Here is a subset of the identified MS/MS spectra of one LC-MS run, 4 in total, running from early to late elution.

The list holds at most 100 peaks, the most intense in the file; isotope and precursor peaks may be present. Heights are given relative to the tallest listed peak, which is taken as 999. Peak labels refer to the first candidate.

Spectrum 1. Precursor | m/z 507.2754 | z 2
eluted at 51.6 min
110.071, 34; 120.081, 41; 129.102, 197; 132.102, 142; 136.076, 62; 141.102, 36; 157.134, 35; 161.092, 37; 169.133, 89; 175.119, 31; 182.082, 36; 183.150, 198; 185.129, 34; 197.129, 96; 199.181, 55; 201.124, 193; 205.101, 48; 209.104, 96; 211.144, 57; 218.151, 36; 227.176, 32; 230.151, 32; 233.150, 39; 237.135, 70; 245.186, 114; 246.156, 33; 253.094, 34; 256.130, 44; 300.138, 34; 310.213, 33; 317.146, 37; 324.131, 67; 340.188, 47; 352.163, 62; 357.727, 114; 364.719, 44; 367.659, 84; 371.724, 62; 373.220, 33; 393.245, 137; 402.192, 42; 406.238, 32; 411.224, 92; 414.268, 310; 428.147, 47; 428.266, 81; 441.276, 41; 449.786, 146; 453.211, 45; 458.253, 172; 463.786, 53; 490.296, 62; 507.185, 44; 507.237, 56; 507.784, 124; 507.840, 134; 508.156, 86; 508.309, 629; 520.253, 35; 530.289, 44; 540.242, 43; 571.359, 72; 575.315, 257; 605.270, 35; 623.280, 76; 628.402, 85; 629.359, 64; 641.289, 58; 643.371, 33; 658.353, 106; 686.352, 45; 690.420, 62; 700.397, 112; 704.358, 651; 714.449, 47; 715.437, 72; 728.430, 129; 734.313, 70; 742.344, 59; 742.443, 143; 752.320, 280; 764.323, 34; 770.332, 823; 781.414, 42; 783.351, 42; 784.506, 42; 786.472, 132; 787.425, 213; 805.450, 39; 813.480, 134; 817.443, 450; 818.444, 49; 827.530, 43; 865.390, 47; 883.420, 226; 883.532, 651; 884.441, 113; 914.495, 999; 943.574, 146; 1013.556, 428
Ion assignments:
- immonium H, 110.071
- immonium F, 120.081
- y1, 132.102
- y2-18, 201.124
- b2, 209.104
- b3, 324.131
- b5, 520.253
- y6, 690.420
- y7, 805.450
What it could be:
- AHDPVFKSI (0.90)
Cleavages seen: 4 of 8 | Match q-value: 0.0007 | Protein match: Phytanoyl-CoA dioxygenase domain-containing protein 1 (PHYHD1, Q5SRE7) | Stretches of unproven order: A1-H2, P4-V5, F6-S8
Probably mixed in: VPIESIERA (2+, m/z 507.29): b2 197.129, y2 246.156, b3 310.213, y5 575.315, y6 704.358, y7 817.443, y8 914.495

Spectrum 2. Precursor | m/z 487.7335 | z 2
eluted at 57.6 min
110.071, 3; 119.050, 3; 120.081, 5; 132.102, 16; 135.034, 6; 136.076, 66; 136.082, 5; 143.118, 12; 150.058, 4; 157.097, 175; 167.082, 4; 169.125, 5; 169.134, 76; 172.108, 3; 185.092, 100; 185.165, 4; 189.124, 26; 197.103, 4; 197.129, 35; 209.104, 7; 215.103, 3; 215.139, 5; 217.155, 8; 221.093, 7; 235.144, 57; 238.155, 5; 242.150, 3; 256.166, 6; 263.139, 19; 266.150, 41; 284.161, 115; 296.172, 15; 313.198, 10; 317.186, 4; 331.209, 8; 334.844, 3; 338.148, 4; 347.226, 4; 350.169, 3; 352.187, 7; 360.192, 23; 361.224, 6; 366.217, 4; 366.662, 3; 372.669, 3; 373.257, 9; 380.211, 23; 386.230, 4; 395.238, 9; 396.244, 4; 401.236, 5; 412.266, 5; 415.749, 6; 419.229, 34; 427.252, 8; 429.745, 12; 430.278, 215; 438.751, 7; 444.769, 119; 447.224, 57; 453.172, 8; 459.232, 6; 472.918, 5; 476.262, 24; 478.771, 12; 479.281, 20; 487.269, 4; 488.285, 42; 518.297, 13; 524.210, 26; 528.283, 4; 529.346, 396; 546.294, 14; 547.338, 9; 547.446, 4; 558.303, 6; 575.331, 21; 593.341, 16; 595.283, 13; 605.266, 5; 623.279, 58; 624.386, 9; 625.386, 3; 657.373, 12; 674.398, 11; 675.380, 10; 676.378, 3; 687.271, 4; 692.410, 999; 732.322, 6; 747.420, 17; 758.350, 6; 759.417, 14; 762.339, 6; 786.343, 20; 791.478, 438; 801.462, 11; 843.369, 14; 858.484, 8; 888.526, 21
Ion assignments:
- immonium H, 110.071
- y1, 132.102
- immonium Y, 136.076
- y2, 189.124
- b2, 209.104
- b3, 338.148
- y3, 352.187
- b4, 453.172
- b5, 524.210
- a6, 595.283
- b6-18, 605.266
- b6, 623.279
- a7, 758.350
- b7, 786.343
- b8, 843.369
What it could be:
- AHEDAVYGL (0.90)
Cleavages seen: 7 of 8 | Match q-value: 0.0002 | Protein match: DDB1- and CUL4-associated factor 5 (DCAF5, Q96JK2) | Stretches of unproven order: A1-H2
Probably mixed in: SPVYVGRVV (2+, m/z 488.29): b2 185.092, y2 217.155, b3 284.161, y3 373.257, y4 430.278, b4 447.224, y5 529.346, b5 546.294, y6 692.410, b7 759.417, y7 791.478, b8 858.484, y8 888.526

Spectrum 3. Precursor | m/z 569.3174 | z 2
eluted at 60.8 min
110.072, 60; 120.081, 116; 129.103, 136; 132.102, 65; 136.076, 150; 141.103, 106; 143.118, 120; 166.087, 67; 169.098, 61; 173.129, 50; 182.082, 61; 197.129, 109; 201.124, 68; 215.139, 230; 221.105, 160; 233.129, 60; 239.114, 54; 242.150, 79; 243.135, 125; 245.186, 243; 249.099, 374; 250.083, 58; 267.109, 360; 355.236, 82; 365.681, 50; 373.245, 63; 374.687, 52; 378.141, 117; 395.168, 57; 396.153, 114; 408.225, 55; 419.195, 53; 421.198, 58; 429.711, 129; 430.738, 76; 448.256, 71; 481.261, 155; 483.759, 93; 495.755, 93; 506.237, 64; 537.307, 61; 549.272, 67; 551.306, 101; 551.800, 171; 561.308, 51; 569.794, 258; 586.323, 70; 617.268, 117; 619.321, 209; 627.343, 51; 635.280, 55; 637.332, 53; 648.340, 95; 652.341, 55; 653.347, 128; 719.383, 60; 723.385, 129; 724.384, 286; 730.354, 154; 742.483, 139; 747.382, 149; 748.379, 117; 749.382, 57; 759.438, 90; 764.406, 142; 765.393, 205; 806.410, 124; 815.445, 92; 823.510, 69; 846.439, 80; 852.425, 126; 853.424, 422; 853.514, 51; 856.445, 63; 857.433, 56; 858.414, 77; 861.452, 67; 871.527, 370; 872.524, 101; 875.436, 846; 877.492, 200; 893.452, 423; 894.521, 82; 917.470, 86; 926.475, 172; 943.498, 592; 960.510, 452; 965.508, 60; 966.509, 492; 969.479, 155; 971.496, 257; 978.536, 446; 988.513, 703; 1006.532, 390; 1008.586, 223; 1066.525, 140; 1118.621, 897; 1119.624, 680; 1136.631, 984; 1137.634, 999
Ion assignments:
- immonium H, 110.072
- y1, 132.102
- a2, 239.114
- y2, 245.186
- b2-18, 249.099
- b2, 267.109
- y3-18, 355.236
- y3, 373.245
- b6-17^2, 374.687
- b3-18, 378.141
- b3, 396.153
- b4-18, 506.237
- b5-18, 619.321
- b5, 637.332
- y6, 742.483
- b6-18, 747.382
- b6-18+i, 748.379
- b6-18+2i, 749.382
- b6, 765.393
- y7-18, 853.514
- y7, 871.527
- y7+i, 872.524
- b7-18, 875.436
- b7, 893.452
- a8, 978.536
- b8, 1006.532
- y8, 1008.586
- precursor, 1137.634
What it could be:
- EHEKLQQLL (0.99)
Cleavages seen: 7 of 8 | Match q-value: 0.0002 | Protein match: Ribosomal RNA processing protein 36 homolog (RRP36, Q96EU6) | Stretches of unproven order: K4-L5
Probably mixed in: APYSAVEKAMA (2+, m/z 569.29): b2 169.098, b4 419.195, y5 549.272, y6 648.340, y8 806.410, b8 846.439, b9 917.470, y9 969.479, y10 1066.525

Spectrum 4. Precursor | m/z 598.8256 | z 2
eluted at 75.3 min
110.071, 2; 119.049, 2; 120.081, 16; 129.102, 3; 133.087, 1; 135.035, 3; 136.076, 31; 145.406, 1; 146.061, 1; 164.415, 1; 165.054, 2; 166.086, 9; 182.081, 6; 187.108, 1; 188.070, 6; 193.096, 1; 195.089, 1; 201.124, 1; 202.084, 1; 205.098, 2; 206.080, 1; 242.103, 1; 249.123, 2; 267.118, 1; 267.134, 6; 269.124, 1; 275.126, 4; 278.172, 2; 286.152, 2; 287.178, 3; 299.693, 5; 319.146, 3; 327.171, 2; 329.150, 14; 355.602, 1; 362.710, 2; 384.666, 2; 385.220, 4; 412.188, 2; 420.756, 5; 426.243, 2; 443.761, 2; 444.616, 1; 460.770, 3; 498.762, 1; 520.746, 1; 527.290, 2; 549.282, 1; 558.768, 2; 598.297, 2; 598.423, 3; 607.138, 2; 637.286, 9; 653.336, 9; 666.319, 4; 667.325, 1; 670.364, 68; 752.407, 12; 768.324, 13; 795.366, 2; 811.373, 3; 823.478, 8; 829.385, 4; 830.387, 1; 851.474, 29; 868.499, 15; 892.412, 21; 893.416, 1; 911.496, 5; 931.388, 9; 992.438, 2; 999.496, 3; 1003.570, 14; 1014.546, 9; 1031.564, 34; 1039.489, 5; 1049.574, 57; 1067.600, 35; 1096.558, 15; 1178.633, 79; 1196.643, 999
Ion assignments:
- immonium F, 120.081
- immonium Y, 136.076
- y1, 166.086
- b2-17, 269.124
- b4^2, 278.172
- b2, 286.152
- b5-17^2, 327.171
- y2, 329.150
- b6^2, 385.220
- b7-17^2, 426.243
- y4, 527.290
- b5-17, 653.336
- b5, 670.364
- b6-17, 752.407
- b7-17, 851.474
- b7, 868.499
- y7, 911.496
- a8, 1003.570
- b8-17, 1014.546
- b8, 1031.564
- y8, 1067.600
- precursor, 1196.643
What it could be:
- ERIRDVVYF (0.99)
Cleavages seen: 7 of 8 | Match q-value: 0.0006 | Protein match: Anaphase-promoting complex subunit 5 (ANAPC5, Q9UJX4) | Stretches of unproven order: I3-R4

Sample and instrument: Origin (species): Homo sapiens. Conditions of this sample: material: primary tumor tissue (colon); clinical group: colorectal adenocarcinoma; extract: HLA class I peptides (W6/32 immunoprecipitation). The spectra come from peptides that were not subjected to protease digestion. Instrument = Orbitrap Ascend.